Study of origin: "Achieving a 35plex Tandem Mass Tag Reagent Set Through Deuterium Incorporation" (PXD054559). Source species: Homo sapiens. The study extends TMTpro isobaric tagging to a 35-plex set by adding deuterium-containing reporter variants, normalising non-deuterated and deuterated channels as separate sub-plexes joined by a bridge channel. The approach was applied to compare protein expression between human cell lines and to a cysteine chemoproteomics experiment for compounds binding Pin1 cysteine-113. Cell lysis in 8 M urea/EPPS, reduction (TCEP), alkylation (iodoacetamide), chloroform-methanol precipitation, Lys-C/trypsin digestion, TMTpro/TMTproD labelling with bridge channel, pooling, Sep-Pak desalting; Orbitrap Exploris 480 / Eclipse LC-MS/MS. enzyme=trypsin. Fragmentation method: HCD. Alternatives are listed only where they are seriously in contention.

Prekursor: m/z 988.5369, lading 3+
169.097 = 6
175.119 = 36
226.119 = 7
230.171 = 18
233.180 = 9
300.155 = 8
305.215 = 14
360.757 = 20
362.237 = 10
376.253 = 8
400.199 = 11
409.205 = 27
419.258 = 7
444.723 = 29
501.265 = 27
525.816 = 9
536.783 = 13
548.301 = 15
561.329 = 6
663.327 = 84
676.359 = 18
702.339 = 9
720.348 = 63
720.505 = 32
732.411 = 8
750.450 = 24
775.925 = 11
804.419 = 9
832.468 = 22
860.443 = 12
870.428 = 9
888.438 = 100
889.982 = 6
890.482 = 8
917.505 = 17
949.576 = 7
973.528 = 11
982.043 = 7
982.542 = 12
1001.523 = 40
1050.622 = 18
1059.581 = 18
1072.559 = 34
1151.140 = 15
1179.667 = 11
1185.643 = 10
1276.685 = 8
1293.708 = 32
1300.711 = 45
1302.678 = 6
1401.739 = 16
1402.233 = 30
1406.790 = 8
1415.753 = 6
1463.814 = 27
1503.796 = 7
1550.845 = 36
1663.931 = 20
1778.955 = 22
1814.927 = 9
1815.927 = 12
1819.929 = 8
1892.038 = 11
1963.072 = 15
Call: (+304.21)-GGEDGPAIAIDLSGINETNDLK(+304.21)R
Reliability: confident, 99%
Chemical formula: C114[13C]14H213N31[15N]4O44
Matched intensity: 69%
Cleavages seen: 19 of 22
Protein match: Plastin-1 (PLS1, Q14651)
Species: Homo sapiens
Order taken from the database: P6-A7, N19-D20, L21-K22
Fragment assignments: 888.438 is b7; 663.327 is b4; 720.348 is b5; 1001.523 is b8; 175.119 is y1; 1550.845 is y11; 1072.559 is b9; 720.505 is y3; 1293.708 is y8; 1463.814 is y10; 832.468 is y12²⁺; 1778.955 is y13; 1663.931 is y12; 360.757 is y3²⁺; 1050.622 is y6; 548.301 is b3; 1963.072 is y15; 1151.140 is y19²⁺; 305.215 is whole tag; 860.443 is a7; 982.542 is prec-H2O³⁺; 1179.667 is y7; 775.925 is y11²⁺; 1892.038 is y14; 973.528 is y15-NH3²⁺; 1185.643 is b10; 362.237 is b1; 702.339 is b5-H2O; 870.428 is b7-H2O; 525.816 is y6²⁺; 890.482 is y13²⁺ iso1; 1406.790 is y9; 300.155 is int(AID); 1276.685 is y8-NH3; 732.411 is y10²⁺; 419.258 is b2; 982.043 is y15²⁺; 226.119 is int(GPA); 949.576 is y5; 889.982 is y13²⁺; 169.097 is int(PA)